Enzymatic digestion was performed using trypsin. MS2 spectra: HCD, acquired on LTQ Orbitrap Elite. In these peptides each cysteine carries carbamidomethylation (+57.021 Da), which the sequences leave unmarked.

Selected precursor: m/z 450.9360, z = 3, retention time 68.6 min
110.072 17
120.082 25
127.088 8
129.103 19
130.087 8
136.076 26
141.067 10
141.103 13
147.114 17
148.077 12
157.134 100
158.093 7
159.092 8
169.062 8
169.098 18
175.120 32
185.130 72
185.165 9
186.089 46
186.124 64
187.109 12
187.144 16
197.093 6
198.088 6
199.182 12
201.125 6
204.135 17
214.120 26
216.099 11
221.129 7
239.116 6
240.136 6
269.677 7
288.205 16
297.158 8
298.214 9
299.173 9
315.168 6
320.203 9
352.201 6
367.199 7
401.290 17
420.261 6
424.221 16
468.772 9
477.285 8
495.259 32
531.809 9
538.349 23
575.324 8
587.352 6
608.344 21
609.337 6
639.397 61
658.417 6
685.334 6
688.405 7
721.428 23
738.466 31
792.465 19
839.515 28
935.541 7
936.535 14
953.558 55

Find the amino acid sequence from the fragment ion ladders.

The precursor ion (m/z 450.9360, charge 3+) has a neutral mass of 1349.786 Da.

Take water plus a proton (19.018) as the start and read the y series from the C-terminus:
y1 175.120: +156.102 = R
y2 288.205: +113.085 = L/I
y3 401.290: +113.085 = L/I
y4 538.349: +137.059 = H
y5 639.397: +101.048 = T
y6 738.466: +99.069 = V
y7 839.515: +101.049 = T
y8 953.558: +114.043 = N
How far from the last y ion to MH+? 397.24 = a gap of unknown composition

b ions, from the N-terminus, starting at a proton (1.007):
b2 185.130: +184.123 = possibly A + L/I
b3 299.173: +114.043 = N

b 299.173 plus y 953.558 differs from the neutral mass plus two protons by 99.07 = V

Together the steps give (184.123 Da)NVNTVTHLLR, with each open stretch written as its mass. Read L as L or I.

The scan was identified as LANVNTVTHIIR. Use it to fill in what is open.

The gap of 184.123 is LA, calculated 184.121.
Its calculated mass is 1349.778 Da, and the precursor gives 1349.786.

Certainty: very high
Fragment annotation:
mz,ion
110.072,imm. H
157.134,a(2)
158.093,y(1)-NH3
175.120,y(1)
185.130,b(2)
186.089,int. AN
186.124,int. NV-CO
198.088,int. NT-H2O
201.125,int. TV
214.120,int. NV
216.099,int. NT
239.116,int. TH
269.677,y(4) 2+
288.205,y(2)
297.158,int. VNT-H2O
299.173,b(3)
315.168,int. VNT
320.203,y(5) 2+
352.201,int. THI
401.290,y(3)
420.261,y(7) 2+
468.772,y(8)-NH3 2+
477.285,y(8) 2+
495.259,b(5)-NH3
538.349,y(4)
575.324,y(10)-NH3 2+
639.397,y(5)
738.466,y(6)
839.515,y(7)
935.541,y(8)-H2O
936.535,y(8)-NH3
953.558,y(8)